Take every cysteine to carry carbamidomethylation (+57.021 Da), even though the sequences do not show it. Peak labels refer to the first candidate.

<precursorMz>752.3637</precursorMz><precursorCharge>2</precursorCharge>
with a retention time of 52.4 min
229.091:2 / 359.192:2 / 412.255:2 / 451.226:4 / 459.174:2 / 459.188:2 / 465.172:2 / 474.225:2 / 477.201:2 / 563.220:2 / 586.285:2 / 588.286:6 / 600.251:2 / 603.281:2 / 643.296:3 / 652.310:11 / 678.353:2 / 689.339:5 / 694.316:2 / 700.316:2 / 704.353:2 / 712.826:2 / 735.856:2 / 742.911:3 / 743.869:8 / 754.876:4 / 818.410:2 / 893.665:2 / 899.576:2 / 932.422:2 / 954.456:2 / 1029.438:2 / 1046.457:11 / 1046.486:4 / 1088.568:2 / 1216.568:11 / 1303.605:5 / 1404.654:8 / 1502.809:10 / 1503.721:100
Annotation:
359.192,int. TSGI
451.226,y3
588.286,y4
643.296,y11-H2O++
652.310,y11++
689.339,y5
694.316,y12-NH3++
932.422,y7
1029.438,y8-NH3
1046.457,y8
1216.568,y10
1303.605,y11
1404.654,y12
1503.721,parent
Sequence: VTSGINDQTHFER 99%
Mods: none
Formula: C63H98N20O23
Calculated monoisotopic mass: 1502.7114 Da
Explained intensity: 71%
Bonds covered: 8 of 12
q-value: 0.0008
Neutral mass: 1502.713 Da
Order taken from the database: G4-I5, D7-Q8, F11-R13

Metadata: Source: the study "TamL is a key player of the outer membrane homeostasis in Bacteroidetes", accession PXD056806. Sample source (organism): Flavobacterium johnsoniae. Peptides were generated by digestion with trypsin. Spectra from timsTOF Pro.